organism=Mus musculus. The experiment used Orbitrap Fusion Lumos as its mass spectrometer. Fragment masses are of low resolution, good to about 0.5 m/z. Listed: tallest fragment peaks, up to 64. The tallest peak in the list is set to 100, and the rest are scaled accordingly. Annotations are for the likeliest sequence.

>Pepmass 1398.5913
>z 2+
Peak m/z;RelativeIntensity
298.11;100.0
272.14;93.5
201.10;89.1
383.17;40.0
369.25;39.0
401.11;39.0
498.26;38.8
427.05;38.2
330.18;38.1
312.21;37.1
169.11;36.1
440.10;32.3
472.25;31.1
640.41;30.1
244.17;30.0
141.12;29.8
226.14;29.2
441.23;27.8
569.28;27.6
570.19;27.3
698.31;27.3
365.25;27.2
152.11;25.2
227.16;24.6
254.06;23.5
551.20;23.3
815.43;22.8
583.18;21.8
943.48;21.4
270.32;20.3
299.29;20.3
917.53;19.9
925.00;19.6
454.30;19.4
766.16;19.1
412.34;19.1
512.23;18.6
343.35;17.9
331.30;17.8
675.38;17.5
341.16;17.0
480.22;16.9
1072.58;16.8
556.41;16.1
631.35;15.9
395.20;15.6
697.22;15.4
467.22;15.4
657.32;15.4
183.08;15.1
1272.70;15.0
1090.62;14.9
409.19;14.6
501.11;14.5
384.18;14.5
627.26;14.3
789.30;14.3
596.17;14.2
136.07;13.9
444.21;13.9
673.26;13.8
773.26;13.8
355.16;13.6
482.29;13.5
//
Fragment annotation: none made
Leading candidate: none found